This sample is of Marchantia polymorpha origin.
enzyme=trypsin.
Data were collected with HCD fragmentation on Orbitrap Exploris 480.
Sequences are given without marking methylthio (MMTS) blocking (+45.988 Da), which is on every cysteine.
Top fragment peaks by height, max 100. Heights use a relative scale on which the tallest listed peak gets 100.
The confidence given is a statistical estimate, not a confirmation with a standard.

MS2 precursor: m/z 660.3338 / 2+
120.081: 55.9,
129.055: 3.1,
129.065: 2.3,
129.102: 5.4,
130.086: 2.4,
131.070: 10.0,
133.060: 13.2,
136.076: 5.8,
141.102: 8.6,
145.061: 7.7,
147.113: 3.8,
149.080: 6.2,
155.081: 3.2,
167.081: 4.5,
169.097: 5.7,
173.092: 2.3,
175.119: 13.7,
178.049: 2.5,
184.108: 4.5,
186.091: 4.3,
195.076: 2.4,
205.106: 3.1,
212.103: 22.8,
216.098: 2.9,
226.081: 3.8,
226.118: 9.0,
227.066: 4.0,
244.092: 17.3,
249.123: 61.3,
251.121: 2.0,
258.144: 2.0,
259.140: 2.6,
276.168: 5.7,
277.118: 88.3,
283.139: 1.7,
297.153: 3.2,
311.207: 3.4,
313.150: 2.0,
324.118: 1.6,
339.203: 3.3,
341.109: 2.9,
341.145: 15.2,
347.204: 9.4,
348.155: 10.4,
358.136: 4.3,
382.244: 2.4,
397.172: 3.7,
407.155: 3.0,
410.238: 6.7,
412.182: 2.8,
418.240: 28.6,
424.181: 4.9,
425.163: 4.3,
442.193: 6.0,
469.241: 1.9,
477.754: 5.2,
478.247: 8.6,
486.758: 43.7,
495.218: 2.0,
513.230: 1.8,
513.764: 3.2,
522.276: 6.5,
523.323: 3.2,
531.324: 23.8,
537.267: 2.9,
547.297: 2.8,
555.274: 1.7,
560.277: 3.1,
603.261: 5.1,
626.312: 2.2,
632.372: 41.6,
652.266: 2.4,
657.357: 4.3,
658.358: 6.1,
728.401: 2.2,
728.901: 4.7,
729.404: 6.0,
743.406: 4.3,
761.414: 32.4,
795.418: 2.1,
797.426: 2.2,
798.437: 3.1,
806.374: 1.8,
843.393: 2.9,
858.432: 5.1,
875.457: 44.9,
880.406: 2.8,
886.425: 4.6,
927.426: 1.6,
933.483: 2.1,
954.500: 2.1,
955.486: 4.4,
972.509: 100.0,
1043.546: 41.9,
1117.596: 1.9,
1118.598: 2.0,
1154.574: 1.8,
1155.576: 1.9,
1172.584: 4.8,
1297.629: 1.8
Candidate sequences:
1. FEAPNETIAATR: 99%
Modifications: none
Chemical formula: C57H90N16O20
Theoretical neutral mass: 1318.6517 Da
Share of listed intensity explained: 78%
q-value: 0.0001
Protein's organism: Marchantia polymorpha
Neutral mass: 1318.653 Da
Stretches of unproven order: none
Fragment assignments: imm F 120.081 | internal-AP-CO 141.102 | internal-AT-H2O 155.081 | internal-AP 169.097 | internal-AT 173.092 | y1 175.119 | internal-PN-CO 184.108 | internal-PN 212.103 | internal-NE-CO 216.098 | internal-NE-H2O 226.081 | internal-NE 244.092 | a2 249.123 | y2-NH3 259.140 | y2 276.168 | b2 277.118 | internal-APN 283.139 | internal-PNE 341.145 | y3 347.204 | b3 348.155 | internal-EAPN 412.182 | y4 418.240 | internal-PNET 442.193 | y9-H2O²⁺ 477.754 | y9-NH3²⁺ 478.247 | y9²⁺ 486.758 | y10-NH3²⁺ 513.764 | y10²⁺ 522.276 | y5 531.324 | internal-PNETI 555.274 | internal-PNETIA 626.312 | y6 632.372 | y7-H2O 743.406 | y7 761.414 | y8-NH3 858.432 | y8 875.457 | y9-H2O 954.500 | y9-NH3 955.486 | y9 972.509 | y10 1043.546 | y11-H2O 1154.574 | y11-H2O+i 1155.576 | y11 1172.584